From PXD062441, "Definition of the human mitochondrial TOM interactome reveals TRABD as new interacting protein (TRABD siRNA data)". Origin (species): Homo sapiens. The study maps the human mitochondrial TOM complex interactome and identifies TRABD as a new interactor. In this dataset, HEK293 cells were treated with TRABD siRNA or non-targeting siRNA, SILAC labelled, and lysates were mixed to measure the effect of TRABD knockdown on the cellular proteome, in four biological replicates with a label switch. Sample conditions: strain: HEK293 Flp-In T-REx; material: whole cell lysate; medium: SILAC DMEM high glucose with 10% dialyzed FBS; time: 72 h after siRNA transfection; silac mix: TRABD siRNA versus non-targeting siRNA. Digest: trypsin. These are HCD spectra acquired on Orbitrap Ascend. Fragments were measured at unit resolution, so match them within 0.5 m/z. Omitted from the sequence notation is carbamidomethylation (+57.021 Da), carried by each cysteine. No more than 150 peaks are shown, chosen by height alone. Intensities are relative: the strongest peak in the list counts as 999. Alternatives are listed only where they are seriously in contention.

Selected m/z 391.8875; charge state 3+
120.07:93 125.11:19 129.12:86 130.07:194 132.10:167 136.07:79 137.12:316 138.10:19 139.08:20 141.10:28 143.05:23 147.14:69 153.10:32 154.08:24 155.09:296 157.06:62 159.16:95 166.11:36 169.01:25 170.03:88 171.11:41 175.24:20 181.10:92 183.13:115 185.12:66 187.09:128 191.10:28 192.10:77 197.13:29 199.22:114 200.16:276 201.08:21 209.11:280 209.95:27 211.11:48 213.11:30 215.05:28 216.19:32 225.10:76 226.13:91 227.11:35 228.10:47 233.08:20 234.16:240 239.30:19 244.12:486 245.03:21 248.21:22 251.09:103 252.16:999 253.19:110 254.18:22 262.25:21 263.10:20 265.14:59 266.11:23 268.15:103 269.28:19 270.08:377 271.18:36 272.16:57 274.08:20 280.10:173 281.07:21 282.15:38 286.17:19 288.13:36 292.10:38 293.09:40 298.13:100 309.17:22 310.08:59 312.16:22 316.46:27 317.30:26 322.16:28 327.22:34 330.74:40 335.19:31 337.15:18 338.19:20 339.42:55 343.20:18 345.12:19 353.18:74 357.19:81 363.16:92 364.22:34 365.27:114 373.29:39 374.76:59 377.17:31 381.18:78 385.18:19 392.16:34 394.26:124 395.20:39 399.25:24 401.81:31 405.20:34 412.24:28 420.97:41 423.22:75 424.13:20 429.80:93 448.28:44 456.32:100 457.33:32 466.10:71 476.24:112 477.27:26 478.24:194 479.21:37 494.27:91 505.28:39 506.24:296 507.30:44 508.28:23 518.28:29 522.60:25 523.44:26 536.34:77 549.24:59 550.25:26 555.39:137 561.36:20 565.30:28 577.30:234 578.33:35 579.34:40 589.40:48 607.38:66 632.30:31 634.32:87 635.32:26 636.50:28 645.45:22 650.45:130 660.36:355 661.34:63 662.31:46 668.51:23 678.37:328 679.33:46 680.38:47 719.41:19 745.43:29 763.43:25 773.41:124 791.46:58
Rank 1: EWAHATIIPK(+8), 99%
Calculated monoisotopic mass: 1172.6433 Da
Explained intensity: 28%
Bonds covered: 8 of 9
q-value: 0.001
Neutral mass: 1172.641 Da
Stretches of unproven order: E1-W2
Explained peaks: 252.16 is y2, 137.12 is y1-18, 155.09 is y1, 506.24 is b4-18, 234.16 is y2-18, 478.24 is y4, 650.45 is y6, 394.26 is y7^2, 183.13 is y3^2, 365.27 is y3, 298.13 is b5^2 or b2-18, 159.16 is imm W, 429.80 is y8^2, 507.30 is b4-18+i, 579.34 is y5, 479.21 is y4+i